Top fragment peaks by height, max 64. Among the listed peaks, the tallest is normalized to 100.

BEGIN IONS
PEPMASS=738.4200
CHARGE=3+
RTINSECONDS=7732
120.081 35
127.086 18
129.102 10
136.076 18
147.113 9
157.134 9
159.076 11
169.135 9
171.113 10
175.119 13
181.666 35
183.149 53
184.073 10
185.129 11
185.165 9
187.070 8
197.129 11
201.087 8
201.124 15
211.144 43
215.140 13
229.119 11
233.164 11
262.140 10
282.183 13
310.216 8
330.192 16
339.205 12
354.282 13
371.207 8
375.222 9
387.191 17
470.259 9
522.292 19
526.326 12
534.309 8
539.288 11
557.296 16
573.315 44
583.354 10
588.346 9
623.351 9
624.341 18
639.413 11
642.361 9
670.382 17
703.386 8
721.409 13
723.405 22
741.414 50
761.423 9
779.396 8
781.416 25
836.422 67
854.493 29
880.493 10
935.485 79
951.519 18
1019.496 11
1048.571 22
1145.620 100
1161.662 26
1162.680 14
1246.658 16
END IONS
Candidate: TGIDVALALLTPIVGQEFLDK
P(correct): 0.99
Close rivals: nothing close
Modified residues: none
Elemental formula: C102H169N23O31
Calculated mass: 2212.2355 Da
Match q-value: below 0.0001
Observed mass: 2212.238 Da
Annotated peaks:
F immonium 120.08
y1-H2O 129.10
y1 147.11
int. AL-CO 157.13
b2 159.08
int. GI 171.11
int. PI-CO 183.15
int. AL 185.13
int. LT-H2O 197.13
int. ID-CO 201.12
int. PI 211.14
int. LT 215.14
int. ID 229.12
y2 262.14
y3 375.22
b4 387.19
y4 522.29
b6-H2O 539.29
b6 557.30
y10++ 573.32
b7 670.38
b8-H2O 723.41
b8 741.41
y6 779.40
y7 836.42
b9 854.49
y8 935.49
y9 1048.57
y10 1145.62
y11 1246.66

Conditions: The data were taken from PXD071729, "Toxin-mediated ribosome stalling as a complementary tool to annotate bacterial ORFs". This one is from Mycobacterium tuberculosis H37Rv. Proteins were cut into peptides with trypsin. The experiment used Orbitrap Eclipse as its mass spectrometer.